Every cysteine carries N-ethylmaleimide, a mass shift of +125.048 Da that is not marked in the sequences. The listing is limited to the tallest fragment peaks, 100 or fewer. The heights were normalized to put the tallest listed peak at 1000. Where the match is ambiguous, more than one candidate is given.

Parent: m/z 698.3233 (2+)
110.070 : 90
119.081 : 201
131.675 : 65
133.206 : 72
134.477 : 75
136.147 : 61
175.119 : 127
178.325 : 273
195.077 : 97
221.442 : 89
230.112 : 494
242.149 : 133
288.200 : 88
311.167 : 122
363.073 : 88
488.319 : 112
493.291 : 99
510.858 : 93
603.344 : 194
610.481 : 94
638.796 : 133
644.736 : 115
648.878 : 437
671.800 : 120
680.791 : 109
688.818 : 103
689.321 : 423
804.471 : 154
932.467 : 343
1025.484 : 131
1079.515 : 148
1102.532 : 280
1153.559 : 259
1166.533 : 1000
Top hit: TQSM[Oxidation]DDVDTVLR (prob. 99%)
Mods: oxidation on M4; Molecular formula: C55H94N16O24S; Mass error: -1.9 ppm; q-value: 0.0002; Observed mass: 1394.632 Da; Stretches of unproven order: T1-Q2, D5-V7, T9-V10
Labelled peaks: y1 at 175.119, y2 at 288.200, y4 at 488.319, y5 at 603.344, y8 at 932.467, y9 at 1079.515, y10 at 1166.533, b2 at 230.112, y10-CH4SO at 1102.532, y11-H2O^2 at 638.796, prec-H2O^2 at 689.321

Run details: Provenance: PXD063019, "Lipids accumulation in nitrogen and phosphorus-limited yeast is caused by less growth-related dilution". Species listed for the study: Yarrowia lipolytica and Rhodotorula toruloides. Conditions of this sample: strain: IFO0880; material: cells; method: label-free data-dependent acquisition, Orbitrap Fusion Lumos. The peptides come from proteins digested with trypsin. The experiment used HCD for fragmentation.